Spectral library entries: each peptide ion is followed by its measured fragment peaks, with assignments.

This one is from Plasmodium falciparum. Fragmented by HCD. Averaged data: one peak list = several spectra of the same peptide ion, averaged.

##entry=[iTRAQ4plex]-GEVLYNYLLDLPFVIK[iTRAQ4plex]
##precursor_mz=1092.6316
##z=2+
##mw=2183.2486
110.07  10, 136.08  15 "imm Y", 145.11  11 "intact tag", 145.11  5, 159.09  4,
173.52  14, 175.11  7, 175.12  8, 183.15  5, 184.07  10,
197.13  5, 201.12  4 "int(EV-CO)", 211.01  6, 212.10  5, 215.14  4,
217.13  7 "int(PF-CO)", 228.13  7, 229.12  4 "int(EV)", 229.15  10, 245.13  14 "int(PF)",
272.16  6, 278.11  7 "int(YN)", 291.22  56 "y1", 303.18  9 "a2", 331.17  56 "b2",
342.20  7 "int(EVL)", 344.20  10 "int(PFV)", 369.21  7, 391.20  6 "int(LYN)", 402.25  29 "a3",
404.30  47 "y2", 424.77  6, 424.80  5, 428.24  5, 430.24  100 "b3",
457.28  5 "int(LPFV)", 487.26  5, 503.37  27 "y3", 505.27  4 "int(EVLY)", 515.33  18 "a4",
534.34  6, 543.33  90 "b4", 548.79  5, 558.84  4, 650.44  7 "y4",
678.40  9 "a5", 706.39  31 "b5", 747.49  79 "y5", 820.43  44 "b6", 860.58  33 "y6",
955.50  11 "a7", 975.61  15 "y7", 983.50  31 "b7", 1084.62  7, 1088.68  18 "y8",
1096.58  12 "b8", 1201.77  11 "y9", 1209.66  6 "b9", 1307.68  4 "b10-NH3", 1324.69  13 "b10",
1364.84  4 "y10", 1365.84  6 "y10 isotope", 1437.78  5 "b11", 1478.89  5 "y11"
Chance of being right: 0.99

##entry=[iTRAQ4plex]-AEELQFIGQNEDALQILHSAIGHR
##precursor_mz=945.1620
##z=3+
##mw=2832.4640
110.07  28 "imm H", 129.07  7, 129.10  9, 136.08  28, 145.11  23 "intact tag",
155.08  6, 158.09  6 "y1-NH3", 167.08  6, 175.12  32 "y1", 181.06  6,
183.15  7, 186.09  7 "int(GQ)", 195.09  5 "int(GH)", 197.13  7, 212.10  10,
215.14  7, 216.15  8 "b1", 225.10  5 "int(HS)", 226.08  9 "int(NE-H2O)", 228.13  6,
228.18  6, 242.15  12 "int(LQ)", 244.09  11 "int(NE)", 251.15  7 "int(LH)", 291.22  37,
345.19  15 "b2", 359.12  8 "int(NED)", 369.20  23 "y3", 388.27  6, 389.21  14 "y7 2+",
404.30  9, 429.17  6 "int(GQNE)", 446.24  11 "a3", 474.23  78 "b3", 482.28  14 "y4",
527.17  8, 544.20  7, 554.32  7, 557.81  7 "y10-NH3 2+", 559.32  14 "a4",
580.32  6, 587.32  64 "b4", 604.34  17, 623.33  5 "y6-NH3", 640.35  67 "y6",
658.38  6 "y12 2+", 687.38  10 "a5", 697.36  6 "b5-H2O", 715.38  100 "b5", 760.39  6 "y7-NH3",
777.41  63 "y7", 834.45  10 "a6", 862.44  63 "b6", 890.50  52 "y8", 901.50  7,
929.98  7 "y17 2+", 930.48  9 "y17 2+ isotope", 975.53  29 "b7", 1003.58  25 "y9", 1032.55  5 "b8",
1114.61  6 "y10-NH3", 1131.64  16 "y10", 1160.61  5 "b9", 1315.76  8 "y12"
Chance of being right: 0.99

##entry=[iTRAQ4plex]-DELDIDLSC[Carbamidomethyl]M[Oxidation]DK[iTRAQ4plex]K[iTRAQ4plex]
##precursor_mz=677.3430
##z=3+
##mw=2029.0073
110.07  11, 129.10  8, 133.09  7, 136.08  71, 143.09  6,
145.11  41 "intact tag", 172.07  34, 173.06  12, 175.12  9, 188.15  10,
201.12  14, 217.08  7, 228.18  17, 229.12  13, 245.08  13,
246.19  10, 258.19  7, 260.14  24 "b1", 282.21  41 "y2 2+", 285.16  20,
286.14  11, 291.21  100 "y1", 301.20  6, 308.17  10, 328.20  6,
388.23  7, 389.18  20 "b2", 404.30  28, 405.26  27, 419.31  11,
437.22  7, 439.75  6, 474.27  8 "a3", 497.27  24, 502.26  15 "b3",
515.33  6, 516.29  7, 525.27  17, 533.34  9, 534.30  13,
561.31  11, 563.41  30 "y2", 566.26  18, 583.28  8, 589.29  7 "a4",
596.30  12, 603.32  6, 615.36  12, 617.29  57 "b4", 621.33  14,
656.01  13 "p-CH4SO 3+", 665.33  10, 667.34  10, 718.35  12, 730.38  15 "b5",
735.37  13, 736.36  14, 761.47  7 "y4-CH4SO", 773.45  24, 827.44  18,
845.40  33 "b6", 878.50  17, 1008.54  8 "y6-CH4SO", 1209.63  7
Chance of being right: 0.99

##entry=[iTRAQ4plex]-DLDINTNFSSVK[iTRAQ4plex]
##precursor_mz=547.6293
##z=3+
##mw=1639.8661
101.07  3, 102.06  6, 110.07  8, 129.10  10, 130.09  6,
136.08  28, 145.11  14 "intact tag", 147.11  10, 153.07  4, 159.11  5 "int(SV-CO)",
171.08  4, 173.13  4, 175.11  4, 175.12  7, 185.17  7,
187.11  3 "int(SV)", 198.09  8 "int(NT-H2O)", 201.12  6, 207.11  4 "int(FS-CO)", 213.16  5,
216.10  9 "int(NT)", 217.12  10, 228.14  4 "int(IN)", 228.18  5, 234.12  4,
235.11  3 "int(FS)", 260.14  12 "b1", 260.20  4, 279.14  20, 289.21  3,
291.22  100 "y1", 301.20  4, 304.13  3, 319.25  3, 331.21  5,
337.26  3, 390.29  29 "y2", 399.71  6, 402.25  3, 404.30  8,
429.26  3, 469.75  3, 477.32  40 "y3", 486.25  4, 488.25  93 "b3",
494.28  7, 508.25  5, 522.27  8, 528.33  3, 538.30  7,
539.27  4, 564.35  43 "y4", 573.34  4 "a4", 588.33  3, 601.34  29 "b4",
635.36  5, 701.50  4, 711.42  11 "y5", 715.38  21 "b5", 722.35  18,
798.42  6 "b6-H2O", 816.43  5 "b6", 835.44  4, 930.47  5 "b7"
Chance of being right: 0.99

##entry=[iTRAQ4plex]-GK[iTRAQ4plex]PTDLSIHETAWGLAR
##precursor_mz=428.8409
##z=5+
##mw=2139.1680
102.06  6 "imm E", 103.05  4, 104.05  14, 110.07  100 "imm H", 130.07  51,
132.08  20, 136.08  10, 143.12  18 "int(GL-CO)", 145.09  4, 145.11  11 "intact tag",
157.11  7 "y1-H2O", 158.09  20 "y1-NH3", 159.09  91 "imm W", 169.08  5, 169.10  4,
170.06  17, 171.11  9 "int(GL)", 175.12  50 "y1", 183.13  11, 187.09  8,
200.15  7, 211.12  9, 213.09  6, 223.67  5, 228.15  25 "y2-H2O",
229.13  16 "y2-NH3", 237.67  4 "b2 2+", 246.16  44 "y2", 249.12  5, 255.11  4,
267.11  8 "int(HE)", 272.14  10, 289.16  22, 291.22  32, 293.16  6 "y5-NH3 2+",
332.14  4, 348.24  9, 359.24  13 "y3", 393.23  5, 394.23  60 "b5 2+",
404.30  7, 413.25  7 "b9 3+", 416.27  47 "y4", 418.21  17, 444.28  8,
450.78  12 "b6 2+", 454.28  4, 456.26  6 "b10 3+", 456.34  8, 472.27  8,
474.33  5 "b2", 480.30  4, 483.94  8, 485.29  32 "b7-H2O 2+", 494.29  32 "b7 2+",
515.31  7, 541.83  7 "b8-H2O 2+", 550.84  4 "b8 2+", 565.28  16, 587.30  34,
612.33  5, 787.46  6 "b5", 969.57  8 "b7-H2O", 987.58  5 "b7"
Chance of being right: 0.99

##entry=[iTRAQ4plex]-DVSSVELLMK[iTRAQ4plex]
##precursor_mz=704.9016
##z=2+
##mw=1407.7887
110.07  22, 129.10  4, 136.08  5, 145.11  23 "intact tag", 145.11  5,
159.11  3 "int(VS-CO)", 187.11  6 "int(VS)", 188.15  25, 199.18  3 "int(LL-CO)", 201.12  3 "int(VE-CO)",
215.14  3 "int(EL-CO)", 227.18  3 "int(LL)", 228.18  6, 229.12  5 "int(VE)", 243.13  5 "int(EL)",
256.13  5, 260.14  92 "b1", 290.22  3, 291.22  100 "y1", 316.15  6 "int(SVE)",
342.20  4 "int(VEL)", 356.22  3 "int(ELL)", 359.20  30 "b2", 371.16  3, 385.17  3,
403.18  7 "int(SSVE)", 404.30  6, 420.25  4, 422.26  96 "y2", 428.23  23 "b3-H2O",
446.24  24 "b3", 470.23  3, 485.25  3, 497.25  19, 503.26  3,
505.27  6 "a4", 515.26  40 "b4-H2O", 533.27  28 "b4", 533.34  4, 535.34  59 "y3",
586.33  3, 604.34  7 "a5", 612.33  2, 614.33  35 "b5-H2O", 617.28  4,
629.35  2, 632.34  14 "b5", 648.42  45 "y4", 686.89  3, 695.90  12 "p-H2O 2+",
733.39  4 "a6", 743.37  3 "b6-H2O", 759.46  9 "y5-H2O", 760.38  3, 761.38  66 "b6",
777.47  45 "y5", 874.47  33 "b7", 876.54  19 "y6", 963.57  24 "y7", 987.55  12 "b8",
1032.59  4 "y8-H2O", 1050.60  34 "y8", 1149.67  16 "y9", 1264.70  28
Chance of being right: 0.99